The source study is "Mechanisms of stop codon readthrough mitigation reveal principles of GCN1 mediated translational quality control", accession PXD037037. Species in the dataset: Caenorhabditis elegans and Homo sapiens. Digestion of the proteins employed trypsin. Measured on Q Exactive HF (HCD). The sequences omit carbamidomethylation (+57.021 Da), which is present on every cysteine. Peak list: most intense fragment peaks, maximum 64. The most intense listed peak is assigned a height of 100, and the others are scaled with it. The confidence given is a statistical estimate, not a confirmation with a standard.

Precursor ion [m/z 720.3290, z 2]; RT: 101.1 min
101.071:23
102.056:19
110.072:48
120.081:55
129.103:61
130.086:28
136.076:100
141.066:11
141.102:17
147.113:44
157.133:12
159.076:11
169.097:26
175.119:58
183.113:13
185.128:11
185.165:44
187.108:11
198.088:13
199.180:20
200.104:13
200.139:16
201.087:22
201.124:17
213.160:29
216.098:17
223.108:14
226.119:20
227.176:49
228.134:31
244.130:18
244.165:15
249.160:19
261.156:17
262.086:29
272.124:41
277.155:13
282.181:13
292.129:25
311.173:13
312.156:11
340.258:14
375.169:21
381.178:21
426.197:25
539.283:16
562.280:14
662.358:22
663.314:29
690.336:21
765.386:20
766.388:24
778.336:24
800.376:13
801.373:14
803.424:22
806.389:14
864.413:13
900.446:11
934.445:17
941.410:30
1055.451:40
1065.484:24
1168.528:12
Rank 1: M(+15.99)NLMQSVNEAMR [high, 90%]
Modifications: oxidation on M1; Molecular formula: C56H98N18O20S3; Theoretical neutral mass: 1438.6367 Da; Precursor error: +4.7 ppm; Bonds covered: 5 of 11; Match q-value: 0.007; Protein's organism: Caenorhabditis elegans
Assigned peaks: imm Q at 101.071, imm E at 102.056, y1 at 175.119, b2-CH4SO at 198.088, b2 at 262.086, b3-CH4SO at 311.173, b3 at 375.169, y7 at 806.389, y8 at 934.445, y9 at 1065.484